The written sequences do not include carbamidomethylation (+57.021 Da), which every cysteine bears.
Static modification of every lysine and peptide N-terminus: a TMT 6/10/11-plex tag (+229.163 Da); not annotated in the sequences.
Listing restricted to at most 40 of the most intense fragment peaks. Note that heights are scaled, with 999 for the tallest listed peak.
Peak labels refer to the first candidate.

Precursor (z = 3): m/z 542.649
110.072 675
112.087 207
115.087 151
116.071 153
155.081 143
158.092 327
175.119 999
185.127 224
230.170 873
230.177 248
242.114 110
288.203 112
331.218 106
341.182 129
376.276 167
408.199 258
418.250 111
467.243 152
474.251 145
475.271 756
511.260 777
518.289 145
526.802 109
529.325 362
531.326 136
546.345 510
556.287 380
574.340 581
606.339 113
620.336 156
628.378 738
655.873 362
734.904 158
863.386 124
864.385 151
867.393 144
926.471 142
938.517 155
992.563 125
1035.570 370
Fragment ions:
175.119: y1
288.203: y2
531.326: y5
628.378: y6
526.802: y10++
331.218: b1
418.250: b2
475.271: b3
574.340: b4
620.336: b11++
158.092: y1-NH3
938.517: y9-NH3
1035.570: y10-NH3
518.289: y10-NH3++
546.345: a4
155.081: internal PG
242.114: internal PGS
341.182: internal SGVP
112.087: immonium R-NH3
230.170: cleaved tag
Call: TSGVPGNRPGSVIR (99%)
Mods: only the fixed ones; Monoisotopic mass: 1624.9212 Da; Observed mass: 1624.925 Da

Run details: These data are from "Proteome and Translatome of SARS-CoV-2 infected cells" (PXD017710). Material from Homo sapiens was analysed. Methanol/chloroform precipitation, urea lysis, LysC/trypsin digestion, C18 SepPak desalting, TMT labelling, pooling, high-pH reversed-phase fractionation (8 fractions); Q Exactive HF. Sample details: run type: fraction series; material: cells; fraction: 7. The peptides result from digestion with trypsin. Fragmentation was carried out by HCD, with Q Exactive HF as the instrument.